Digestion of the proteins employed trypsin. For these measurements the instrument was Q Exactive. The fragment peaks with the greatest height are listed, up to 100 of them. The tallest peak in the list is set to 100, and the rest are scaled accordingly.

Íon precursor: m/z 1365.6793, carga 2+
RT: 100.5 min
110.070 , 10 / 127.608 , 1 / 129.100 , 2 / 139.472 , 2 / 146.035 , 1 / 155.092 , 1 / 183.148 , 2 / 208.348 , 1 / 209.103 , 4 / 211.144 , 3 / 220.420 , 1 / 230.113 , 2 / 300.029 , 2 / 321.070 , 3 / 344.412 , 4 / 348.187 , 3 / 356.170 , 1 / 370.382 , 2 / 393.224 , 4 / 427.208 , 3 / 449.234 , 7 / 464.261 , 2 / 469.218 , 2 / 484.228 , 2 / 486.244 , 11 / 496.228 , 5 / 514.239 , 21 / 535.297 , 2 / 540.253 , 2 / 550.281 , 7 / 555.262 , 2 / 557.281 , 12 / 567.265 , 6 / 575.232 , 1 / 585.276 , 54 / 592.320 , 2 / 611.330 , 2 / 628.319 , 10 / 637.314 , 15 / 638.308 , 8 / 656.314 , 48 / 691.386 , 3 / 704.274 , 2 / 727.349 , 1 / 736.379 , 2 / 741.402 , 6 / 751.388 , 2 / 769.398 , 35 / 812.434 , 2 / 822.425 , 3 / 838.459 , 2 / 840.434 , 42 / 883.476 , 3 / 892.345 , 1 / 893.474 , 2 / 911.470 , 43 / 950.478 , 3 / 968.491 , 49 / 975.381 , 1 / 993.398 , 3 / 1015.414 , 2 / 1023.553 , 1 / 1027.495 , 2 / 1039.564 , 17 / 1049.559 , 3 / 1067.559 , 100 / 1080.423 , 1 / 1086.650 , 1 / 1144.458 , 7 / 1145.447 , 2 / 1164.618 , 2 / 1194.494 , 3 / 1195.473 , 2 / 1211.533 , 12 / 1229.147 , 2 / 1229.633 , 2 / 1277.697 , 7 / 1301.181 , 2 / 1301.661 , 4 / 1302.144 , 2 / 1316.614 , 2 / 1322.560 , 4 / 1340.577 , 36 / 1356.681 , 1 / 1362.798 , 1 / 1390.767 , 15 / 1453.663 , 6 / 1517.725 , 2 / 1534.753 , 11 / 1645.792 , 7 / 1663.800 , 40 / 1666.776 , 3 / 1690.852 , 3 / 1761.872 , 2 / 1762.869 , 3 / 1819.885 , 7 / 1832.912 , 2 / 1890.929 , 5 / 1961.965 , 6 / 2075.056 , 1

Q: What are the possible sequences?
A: TGAFHAAIAAGVPIIPVC(gsh)VSTTSNK
Conf.: probable, 90%

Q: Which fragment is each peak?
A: imm(H) at 110.070, internal-PI-CO at 183.148, internal-HA at 209.103, internal-PI at 211.144, b3 at 230.113, y3 at 348.187, internal-AFH at 356.170, internal-HAAI at 393.224, internal-AFHA at 427.208, y4 at 449.234, a5 at 486.244, b5-H2O at 496.228, b5 at 514.239, y5 at 550.281, a6 at 557.281, b6-H2O at 567.265, b6 at 585.276, a7 at 628.319, y6 at 637.314, b7-H2O at 638.308, b7 at 656.314, internal-PVC(gsh)V at 704.274, y7 at 736.379, a8 at 741.402, b8-H2O at 751.388, b8 at 769.398, a9 at 812.434, b9-H2O at 822.425, b9 at 840.434, a10 at 883.476, b10 at 911.470, b11-H2O at 950.478, b11 at 968.491, a12 at 1039.564, b12-H2O at 1049.559, b12 at 1067.559, y8 at 1144.458, b13 at 1164.618, b14 at 1277.697, y10-H2O at 1322.560, y10 at 1340.577, prec-H2O++ at 1356.681, y11 at 1453.663, y13-H2O at 1645.792, y13 at 1663.800, y14 at 1762.869, y15 at 1819.885, y16 at 1890.929, y17 at 1961.965, y18 at 2075.056

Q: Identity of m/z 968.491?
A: m/z 968.491 represents b11, namely the first 11 residues (TGAFHAAIAAG), charge 1+.

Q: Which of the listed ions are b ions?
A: b3, b5, b6, b7, b8, b9, b10, b11, b12, b13 and b14.

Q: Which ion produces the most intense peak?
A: The peak at m/z 1067.559 is b12: the first 12 residues (TGAFHAAIAAGV), charge 1+.